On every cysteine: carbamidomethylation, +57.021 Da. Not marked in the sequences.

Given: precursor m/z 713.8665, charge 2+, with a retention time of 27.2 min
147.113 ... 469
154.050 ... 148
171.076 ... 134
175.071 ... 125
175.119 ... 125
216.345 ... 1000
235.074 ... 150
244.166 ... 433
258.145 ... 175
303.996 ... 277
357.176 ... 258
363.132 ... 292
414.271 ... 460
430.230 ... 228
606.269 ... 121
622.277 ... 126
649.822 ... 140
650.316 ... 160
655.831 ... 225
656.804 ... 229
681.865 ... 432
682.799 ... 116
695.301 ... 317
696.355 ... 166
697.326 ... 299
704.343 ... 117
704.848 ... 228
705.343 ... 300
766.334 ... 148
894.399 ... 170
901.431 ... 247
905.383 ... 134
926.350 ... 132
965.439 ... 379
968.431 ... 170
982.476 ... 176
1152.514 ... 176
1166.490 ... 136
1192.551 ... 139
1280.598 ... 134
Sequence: KYM(+15.99)EENDLLKK, 90%
Chemical formula: C62H103N15O21S | Theoretical neutral mass: 1425.7174 Da | Mass error: +0.8 ppm | Share of listed intensity explained: 21% | Cleavages seen: 4 of 10 | Taxon: Bos taurus | Neutral mass: 1425.718 Da | Residues whose order the peaks leave open: Y2-D7
Explained peaks: {"147.113": "y1+", "681.865": "precursor-CH4SO++", "705.343": "precursor-NH3++", "704.848": "precursor-H2O++", "1152.514": "b9+", "649.822": "y10++", "1280.598": "b10+", "926.350": "b7+"}

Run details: Species of origin: Bos taurus. Conditions of this sample: material: testes parenchyma. Enzymatic digestion was performed using trypsin. MS/MS on Q Exactive, fragmentation by HCD.